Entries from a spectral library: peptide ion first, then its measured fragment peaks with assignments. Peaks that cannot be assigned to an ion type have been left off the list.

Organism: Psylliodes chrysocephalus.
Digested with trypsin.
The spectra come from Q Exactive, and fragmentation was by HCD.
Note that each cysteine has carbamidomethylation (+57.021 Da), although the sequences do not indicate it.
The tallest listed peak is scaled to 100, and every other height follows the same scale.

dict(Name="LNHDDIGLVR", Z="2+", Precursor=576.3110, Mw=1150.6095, data=[
    (86.097, 24, "imm(L/I)"),
    (110.072, 30, "imm(H)"),
    (158.092, 3, "y1-17"),
    (175.119, 21, "y1"),
    (200.139, 4, "a2"),
    (211.107, 7, "b2-17"),
    (228.134, 8, "b2"),
    (252.109, 8, "int(NH)"),
    (253.092, 7, "int(HD)"),
    (274.187, 3, "y2"),
    (347.181, 6, "b3-18"),
    (348.164, 6, "b3-17"),
    (365.193, 11, "b3"),
    (444.291, 13, "y4"),
    (453.740, 3, "y8-18^2"),
    (462.748, 100, "y8^2"),
    (480.222, 3, "b4"),
    (511.256, 16, "y9-17^2"),
    (519.770, 27, "y9^2"),
    (557.376, 21, "y5"),
    (567.306, 6, "parent-18^2"),
    (567.799, 48, "parent-17^2"),
    (578.220, 5, "b5-17"),
    (595.244, 3, "b5"),
    (672.404, 21, "y6"),
    (765.345, 3, "b7"),
    (787.430, 39, "y7"),
    (924.487, 16, "y8")
])
Reliability: confident, 99%

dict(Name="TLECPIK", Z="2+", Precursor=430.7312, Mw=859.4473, data=[
    (70.066, 12, "imm(P)"),
    (74.061, 9, "a1"),
    (84.045, 5, "imm(E-18)"),
    (84.081, 4, "imm(K-17)"),
    (86.097, 100, "imm(L/I)"),
    (129.102, 14, "y1-18"),
    (130.086, 7, "y1-17"),
    (147.113, 12, "y1"),
    (187.144, 74, "a2"),
    (197.128, 4, "b2-18"),
    (215.139, 13, "b2"),
    (225.123, 3, "int(LE-18)"),
    (243.133, 3, "int(LE)"),
    (357.250, 11, "y3"),
    (517.278, 9, "y4"),
    (628.308, 3, "y5-18"),
    (646.323, 15, "y5")
])
Reliability: confident, 98%

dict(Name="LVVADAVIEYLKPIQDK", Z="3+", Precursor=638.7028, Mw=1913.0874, data=[
    (136.075, 4, "imm(Y)"),
    (143.118, 8, "int(VA-28)"),
    (147.112, 7, "y1"),
    (171.113, 7, "int(VA)"),
    (185.165, 100, "a2"),
    (187.071, 6, "int(AD)"),
    (213.160, 54, "b2"),
    (215.138, 10, "int(IE-28)"),
    (242.149, 5, "int(IQ)"),
    (243.133, 7, "int(IE)"),
    (258.108, 11, "int(ADA)"),
    (262.139, 4, "y2"),
    (286.139, 21, "int(VAD)"),
    (312.228, 6, "b3"),
    (342.202, 5, "int(VIE)"),
    (357.177, 31, "int(IQD)"),
    (390.197, 4, "y3"),
    (413.238, 4, "int(AVIE)"),
    (567.311, 5, "y9^2"),
    (600.336, 35, "y5"),
    (623.856, 8, "y10^2"),
    (673.382, 5, "y11^2"),
    (708.911, 6, "y12^2"),
    (709.413, 6, "y12^2 iso1"),
    (728.432, 13, "y6"),
    (766.421, 11, "y13^2"),
    (801.942, 18, "y14^2"),
    (841.512, 8, "y7"),
    (851.473, 23, "y15^2"),
    (901.004, 4, "y16^2"),
    (1004.574, 14, "y8"),
    (1133.618, 22, "y9"),
    (1246.702, 21, "y10")
])
Reliability: confident, 99%

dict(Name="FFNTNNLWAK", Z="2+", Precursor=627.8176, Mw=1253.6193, data=[
    (87.056, 2, "imm(N)"),
    (120.081, 100, "imm(F)"),
    (129.102, 5, "y1-18"),
    (130.087, 4, "y1-17"),
    (147.113, 10, "y1"),
    (159.091, 4, "imm(W)"),
    (200.140, 2, "y2-18"),
    (216.098, 3, "int(NT)"),
    (218.150, 12, "y2"),
    (262.119, 5, "int(FN)"),
    (267.149, 65, "a2"),
    (295.144, 15, "b2"),
    (330.141, 2, "int(NTN)"),
    (342.176, 3, "int(NNL)"),
    (404.229, 15, "y3"),
    (409.186, 2, "b3"),
    (443.226, 2, "int(TNNL)"),
    (444.186, 2, "int(NTNN)"),
    (471.743, 3, "y8-18^2"),
    (472.239, 3, "y8-17^2"),
    (517.311, 4, "y4"),
    (528.257, 1, "int(NNLW)"),
    (545.275, 2, "y9-18^2"),
    (545.772, 3, "y9-17^2"),
    (631.356, 4, "y5"),
    (745.401, 7, "y6"),
    (846.449, 11, "y7"),
    (942.483, 3, "y8-18"),
    (943.465, 9, "y8-17"),
    (960.490, 29, "y8"),
    (1090.538, 1, "y9-17"),
    (1107.553, 4, "y9")
])
Reliability: confident, 99%

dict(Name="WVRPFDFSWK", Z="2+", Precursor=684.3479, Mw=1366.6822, data=[
    (120.081, 20, "imm(F)"),
    (129.102, 39, "y1-18"),
    (130.086, 31, "y1-17"),
    (147.113, 60, "y1"),
    (159.092, 100, "imm(W)"),
    (258.161, 12, "a2"),
    (286.156, 10, "b2"),
    (316.165, 6, "y2-17"),
    (333.192, 31, "y2"),
    (420.224, 10, "y3"),
    (442.258, 14, "b3"),
    (567.291, 25, "y4"),
    (675.345, 6, "parent-18^2"),
    (675.842, 10, "parent-17^2"),
    (801.396, 47, "b6"),
    (948.474, 13, "b7"),
    (1007.506, 10, "a8"),
    (1017.491, 12, "b8-18"),
    (1035.505, 39, "b8"),
    (1193.592, 19, "a9"),
    (1221.587, 14, "b9")
])
Reliability: confident, 99%